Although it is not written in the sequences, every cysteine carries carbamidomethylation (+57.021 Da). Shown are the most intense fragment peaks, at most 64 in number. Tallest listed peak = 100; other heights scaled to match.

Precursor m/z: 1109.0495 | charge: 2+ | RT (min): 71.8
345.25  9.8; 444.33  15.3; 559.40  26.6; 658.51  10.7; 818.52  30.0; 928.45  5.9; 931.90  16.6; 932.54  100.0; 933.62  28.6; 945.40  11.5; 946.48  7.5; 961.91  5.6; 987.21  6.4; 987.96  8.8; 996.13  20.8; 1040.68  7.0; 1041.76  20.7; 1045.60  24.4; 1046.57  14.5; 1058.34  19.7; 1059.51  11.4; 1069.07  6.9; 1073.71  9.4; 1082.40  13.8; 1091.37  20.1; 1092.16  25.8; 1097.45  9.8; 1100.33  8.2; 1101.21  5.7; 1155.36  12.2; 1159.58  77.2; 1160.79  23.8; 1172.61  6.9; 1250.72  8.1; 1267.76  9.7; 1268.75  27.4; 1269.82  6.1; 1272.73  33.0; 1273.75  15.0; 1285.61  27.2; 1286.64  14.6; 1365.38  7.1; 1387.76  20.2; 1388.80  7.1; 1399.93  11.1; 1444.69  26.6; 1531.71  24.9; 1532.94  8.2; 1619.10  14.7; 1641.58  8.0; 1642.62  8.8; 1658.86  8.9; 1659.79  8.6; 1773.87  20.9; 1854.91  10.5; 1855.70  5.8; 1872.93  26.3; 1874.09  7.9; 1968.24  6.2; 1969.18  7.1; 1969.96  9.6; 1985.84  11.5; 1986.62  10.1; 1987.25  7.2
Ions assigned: y(3) +LGR = 345.25 | y(4) +V = 444.33 | y(5) +D = 559.40 | y(6) +V = 658.51 | y(7) +C = 818.52 | y(8) +N = 932.54 | y(9) +I = 1045.60 | y(10) +N = 1159.58 | y(11) +L = 1272.73 | y(12) +D = 1387.76 | y(13) +G = 1444.69 | y(14) +S = 1531.71 | y(18)²⁺ = 996.13 | b(9) = 945.40 | b(11) +LN = 1172.61 | b(12) +I = 1285.61 | b(15) +NCV = 1658.86 | b(16) +D = 1773.87 | b(17) +V = 1872.93 | y(18)-H2O²⁺ = 987.21 | b(9)-NH3 = 928.45 | b(10)-H2O = 1040.68 | b(12)-H2O = 1267.76 | b(12)-NH3 = 1268.75 | b(17)-H2O = 1854.91 | p-H2O²⁺ = 1100.33 | y(8) isotope = 933.62 | b(9) isotope = 946.48 | y(9) isotope = 1046.57 | b(12)-NH3 isotope = 1269.82 | y(11) isotope = 1273.75 | b(12) isotope = 1286.64 | y(12) isotope = 1388.80 | b(15) isotope = 1659.79 | b(17) isotope = 1874.09
Plausible peptides:
#1 ILEENSSGDLNINCVDVLGR (confidence 99%)
Chemical formula: C91H153N27O35S | Theoretical neutral mass: 2216.0743 Da | Precursor error: +4.6 ppm | Share of listed intensity explained: 68% | Cleavages seen: 13 of 19 | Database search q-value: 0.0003 | Neutral mass: 2216.084 Da | Order taken from the database: E3-S6, L18-R20

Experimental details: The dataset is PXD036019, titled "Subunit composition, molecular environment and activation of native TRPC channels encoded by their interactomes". The study covers Mus musculus and Rattus norvegicus. The sample: material: brain plasma membrane-enriched fraction; extract: solubilised in ComplexioLyte CL-91. Digestion: trypsin. The fragment scans are low resolution (about ±0.5 m/z).